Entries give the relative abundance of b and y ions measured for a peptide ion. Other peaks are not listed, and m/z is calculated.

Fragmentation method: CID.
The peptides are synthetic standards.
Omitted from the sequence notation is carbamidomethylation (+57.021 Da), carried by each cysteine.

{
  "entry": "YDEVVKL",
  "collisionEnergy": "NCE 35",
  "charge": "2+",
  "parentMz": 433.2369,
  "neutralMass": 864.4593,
  "msms": [[132.102,12,"y1"],[229.670,7,"y4^2"],[260.197,40,"y2"],[279.098,64,"b2"],[351.705,1,"y6^2"],[359.265,42,"y3"],[367.690,28,"b6^2"],[408.140,22,"b3"],[458.334,26,"y4"],[507.209,23,"b4"],[587.376,100,"y5"],[606.277,43,"b5"],[702.403,25,"y6"],[734.372,25,"b6"]]
}

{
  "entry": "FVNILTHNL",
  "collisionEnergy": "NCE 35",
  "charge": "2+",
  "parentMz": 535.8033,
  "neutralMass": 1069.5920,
  "msms": [[246.145,6,"y2"],[247.144,28,"b2"],[361.187,31,"b3"],[383.204,19,"y3"],[412.735,6,"y7^2"],[462.269,4,"y8^2"],[470.256,17,"b8^2"],[474.271,34,"b4"],[484.251,58,"y4"],[587.355,23,"b5"],[597.336,77,"y5"],[688.403,7,"b6"],[710.420,22,"y6"],[824.462,100,"y7"],[825.462,48,"b7"],[923.531,3,"y8"],[939.505,5,"b8"]]
}

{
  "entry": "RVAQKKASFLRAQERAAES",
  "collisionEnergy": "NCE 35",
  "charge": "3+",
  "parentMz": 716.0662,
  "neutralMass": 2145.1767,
  "msms": [[356.235,7,"b6^2"],[391.753,11,"b7^2"],[435.269,4,"b8^2"],[455.272,11,"b4"],[508.804,11,"b9^2"],[509.257,7,"y9^2"],[533.268,54,"y5"],[565.346,32,"b10^2"],[583.367,25,"b5"],[639.333,11,"y11^2"],[643.396,61,"b11^2"],[662.310,18,"y6"],[678.915,14,"b12^2"],[682.849,21,"y12^2"],[711.462,11,"b6"],[742.944,21,"b13^2"],[782.500,32,"b7"],[790.369,21,"y7"],[807.465,100,"b14^2"],[846.463,25,"y15^2"],[861.406,61,"y8"],[869.532,7,"b8"],[885.516,11,"b15^2"],[910.492,18,"y16^2"],[946.011,82,"y17^2"],[956.553,4,"b17^2"],[995.545,96,"y18^2"],[1016.600,4,"b9"],[1017.507,7,"y9"],[1129.684,7,"b10"],[1130.591,4,"y10"]]
}

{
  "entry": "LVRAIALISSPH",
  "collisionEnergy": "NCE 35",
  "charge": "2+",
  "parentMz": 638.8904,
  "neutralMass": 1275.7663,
  "msms": [[253.130,37,"y2"],[340.162,5,"y3"],[369.261,4,"b3"],[425.797,4,"b8^2"],[427.194,20,"y4"],[440.298,2,"b4"],[512.829,1,"b10^2"],[532.814,4,"y10^2"],[540.278,19,"y5"],[553.382,9,"b5"],[561.356,2,"b11^2"],[582.348,5,"y11^2"],[624.419,13,"b6"],[653.362,5,"y6"],[724.399,8,"y7"],[737.503,33,"b7"],[837.483,2,"y8"],[850.587,65,"b8"],[908.520,5,"y9"],[937.619,25,"b9"],[1024.651,100,"b10"],[1064.621,1,"y10"],[1121.704,5,"b11"]]
}